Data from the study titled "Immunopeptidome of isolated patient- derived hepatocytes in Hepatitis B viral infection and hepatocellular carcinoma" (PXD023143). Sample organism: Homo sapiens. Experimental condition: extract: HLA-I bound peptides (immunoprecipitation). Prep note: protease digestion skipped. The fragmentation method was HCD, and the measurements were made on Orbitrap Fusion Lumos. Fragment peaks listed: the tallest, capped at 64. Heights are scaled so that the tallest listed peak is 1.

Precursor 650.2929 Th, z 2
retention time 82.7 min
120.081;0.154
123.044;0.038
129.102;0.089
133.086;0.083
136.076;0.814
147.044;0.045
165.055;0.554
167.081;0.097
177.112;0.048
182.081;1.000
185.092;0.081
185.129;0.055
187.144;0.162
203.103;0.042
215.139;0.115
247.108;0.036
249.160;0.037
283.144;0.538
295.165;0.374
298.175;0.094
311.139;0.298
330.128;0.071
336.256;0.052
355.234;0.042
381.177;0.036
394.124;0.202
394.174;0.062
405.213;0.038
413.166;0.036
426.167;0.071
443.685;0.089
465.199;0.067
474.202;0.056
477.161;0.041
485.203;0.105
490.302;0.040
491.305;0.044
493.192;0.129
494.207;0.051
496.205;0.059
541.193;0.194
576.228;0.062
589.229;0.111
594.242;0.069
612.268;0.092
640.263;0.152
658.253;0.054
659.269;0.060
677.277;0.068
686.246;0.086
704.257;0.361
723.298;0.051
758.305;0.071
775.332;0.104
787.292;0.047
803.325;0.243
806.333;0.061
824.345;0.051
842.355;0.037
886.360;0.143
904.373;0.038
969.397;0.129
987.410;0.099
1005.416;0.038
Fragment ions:
182.081	y1
136.076	imm(Y)
283.144	a2
295.165	y2
704.257	b5
311.139	b2
803.325	b6
394.124	YDD internal
541.193	FYDD internal
187.144	TL-CO internal
120.081	imm(F)
886.360	b7-H2O
493.192	YDDV internal
215.139	TL internal
589.229	b4
775.332	a6
987.410	b8-H2O
686.246	b5-H2O
185.092	TT-H2O internal
330.128	DDV internal
426.167	FYD internal
474.202	b3
203.103	TT internal
904.373	b7
1005.416	b8
Rank 1: YFYDDVTTLY (high, 99%)
Elemental formula: C63H82N10O20; Calculated mass: 1298.5707 Da; Error: +0.4 ppm; Intensity explained: 65%; Bond coverage: 8 of 9; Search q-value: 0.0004; From protein: Long-chain-fatty-acid--CoA ligase 1 (ACSL1, P33121); Observed mass: 1298.571 Da; Stretches of unproven order: Y1-F2